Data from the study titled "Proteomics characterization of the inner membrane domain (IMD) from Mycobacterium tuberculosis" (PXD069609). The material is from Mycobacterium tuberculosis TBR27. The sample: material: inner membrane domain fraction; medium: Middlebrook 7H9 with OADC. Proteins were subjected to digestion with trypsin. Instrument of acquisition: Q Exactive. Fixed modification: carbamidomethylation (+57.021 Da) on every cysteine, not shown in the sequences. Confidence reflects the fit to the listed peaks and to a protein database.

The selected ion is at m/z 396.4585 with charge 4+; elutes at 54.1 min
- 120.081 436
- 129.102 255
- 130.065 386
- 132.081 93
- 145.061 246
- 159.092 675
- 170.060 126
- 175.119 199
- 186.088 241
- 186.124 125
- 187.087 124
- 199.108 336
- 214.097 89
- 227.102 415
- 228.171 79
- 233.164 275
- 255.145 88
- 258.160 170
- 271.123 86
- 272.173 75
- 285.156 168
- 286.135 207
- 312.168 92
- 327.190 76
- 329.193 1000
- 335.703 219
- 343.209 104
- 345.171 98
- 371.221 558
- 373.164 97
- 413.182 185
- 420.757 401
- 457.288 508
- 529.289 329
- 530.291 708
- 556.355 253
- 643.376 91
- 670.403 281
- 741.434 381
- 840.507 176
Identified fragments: y1 175.12, y3 329.19, y4 457.29, y5 556.36, y5³⁺ 186.12, y6 670.40, y6²⁺ 335.70, y7 741.43, y7²⁺ 371.22, y8 840.51, y8²⁺ 420.76, b2 145.06, y3-NH3 312.17, y6-NH3²⁺ 327.19, AN internal 186.09, PE-CO internal 199.11, PE internal 227.10, VK internal 228.17, VAN internal 285.16, WW-CO internal 345.17, WW internal 373.16, PEW internal 413.18, W immonium 159.09
Candidate peptides:
- GSPEWWVANVKPGR (99%)
Modified residues: none
Calculated mass: 1581.8052 Da
Precursor mass error: -0.2 ppm
Cleavages seen: 8 of 13
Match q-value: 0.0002
Source protein: Large ribosomal subunit protein uL16 (rplP, P9WHD5)
Location: 88-101